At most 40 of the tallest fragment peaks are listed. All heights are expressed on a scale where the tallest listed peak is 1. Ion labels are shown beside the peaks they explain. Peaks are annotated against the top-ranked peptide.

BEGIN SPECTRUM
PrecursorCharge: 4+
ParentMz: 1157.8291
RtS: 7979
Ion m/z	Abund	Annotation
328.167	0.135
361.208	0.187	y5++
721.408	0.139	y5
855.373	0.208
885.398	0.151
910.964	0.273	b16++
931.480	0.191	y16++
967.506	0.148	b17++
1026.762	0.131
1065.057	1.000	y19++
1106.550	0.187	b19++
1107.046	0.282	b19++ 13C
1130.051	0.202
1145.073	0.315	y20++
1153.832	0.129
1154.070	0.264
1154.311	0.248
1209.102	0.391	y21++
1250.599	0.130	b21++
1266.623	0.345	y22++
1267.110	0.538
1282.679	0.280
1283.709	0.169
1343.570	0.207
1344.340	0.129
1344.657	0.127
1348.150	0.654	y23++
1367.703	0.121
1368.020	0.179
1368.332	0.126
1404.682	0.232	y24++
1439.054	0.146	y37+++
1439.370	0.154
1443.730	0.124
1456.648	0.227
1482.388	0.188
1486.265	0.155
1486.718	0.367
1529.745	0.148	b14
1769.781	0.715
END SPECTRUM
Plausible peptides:
* IAEVDASVVREIC[Carbamidomethyl]SKYIYDQC[Carbamidomethyl]PAVAGYGPIEQLPDYNRIR [0.90]
Calculated mass: 4627.2839 Da; Error: +0.7 ppm; Intensity explained: 48%; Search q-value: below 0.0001; Organism: Homo sapiens; Precursor neutral mass: 4627.287 Da; Residues the ladder does not order: I1-E3, V4-S14, K15-Y16, P22-V24, A25-D35, Y36-R40
Apparently also in the isolation window: MTLSNPSELDELMSEEAYEK (2+), giving 855.37 y7, 1343.57 y11, 1456.65 y12, 1769.78 y15

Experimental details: The study's record names Homo sapiens and Mus musculus. Protease used: trypsin. Which instrument? Q Exactive.